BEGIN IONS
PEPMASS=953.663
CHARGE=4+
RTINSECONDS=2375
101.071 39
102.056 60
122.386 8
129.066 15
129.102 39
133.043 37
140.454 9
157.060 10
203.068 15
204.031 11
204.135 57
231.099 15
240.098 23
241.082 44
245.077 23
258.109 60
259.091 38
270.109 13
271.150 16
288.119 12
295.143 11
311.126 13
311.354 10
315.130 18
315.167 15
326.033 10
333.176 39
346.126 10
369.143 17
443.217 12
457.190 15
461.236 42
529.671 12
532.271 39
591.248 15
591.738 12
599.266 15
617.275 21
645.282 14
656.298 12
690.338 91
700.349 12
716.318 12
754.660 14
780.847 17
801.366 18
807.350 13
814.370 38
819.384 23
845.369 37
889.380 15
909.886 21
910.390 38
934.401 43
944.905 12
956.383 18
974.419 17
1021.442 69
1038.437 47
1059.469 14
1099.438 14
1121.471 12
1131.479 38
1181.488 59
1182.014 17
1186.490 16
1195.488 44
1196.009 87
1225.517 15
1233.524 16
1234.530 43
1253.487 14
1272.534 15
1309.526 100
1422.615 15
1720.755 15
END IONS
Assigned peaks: imm. Q (101.071) | imm. E (102.056) | internal-GA (129.066) | y1-H2O (129.102) | imm. C(cam) (133.043) | internal-DS (203.068) | y2 (204.135) | internal-TE (231.099) | internal-EQ-H2O (240.098) | internal-EE-H2O (241.082) | internal-DE (245.077) | internal-EQ (258.109) | internal-EE (259.091) | internal-EGT-H2O (270.109) | b2 (271.150) | internal-EGT (288.119) | internal-EQG (315.130) | y3-H2O (315.167) | y3 (333.176) | y4-H2O (443.217) | internal-PTEE (457.190) | y4 (461.236) | y5 (532.271) | y11²⁺ (591.248) | b13²⁺ (617.275) | y7 (690.338) | b15²⁺ (716.318) | b16²⁺ (780.847) | y8-H2O (801.366) | b8 (814.370) | y8 (819.384) | b17²⁺ (845.369) | b18²⁺ (909.886) | b18²⁺ M+1 (910.390) | y9 (934.401) | y10 (1021.442) | b20²⁺ (1038.437) | b11 (1059.469) | y11 (1181.488) | b23-H2O²⁺ (1186.490) | b23²⁺ (1195.488) | b13 (1233.524) | y13 (1309.526) | y14 (1422.615)
Match: NRKEGGGDSSASSPTEEEQEQGEIGAC[Carbamidomethyl]SDEGTAQEGK
Match confidence: confident, 99%
Elemental formula: C147H235N47O70S
Theoretical neutral mass: 3810.5995 Da
Backbone bonds with an ion: 20 of 36

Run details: The analysed material came from Homo sapiens. Experimental condition: material: breast tumour tissue (FFPE) spiked with super-SILAC mix. The proteins had been digested by trypsin. Method used for fragmentation: HCD.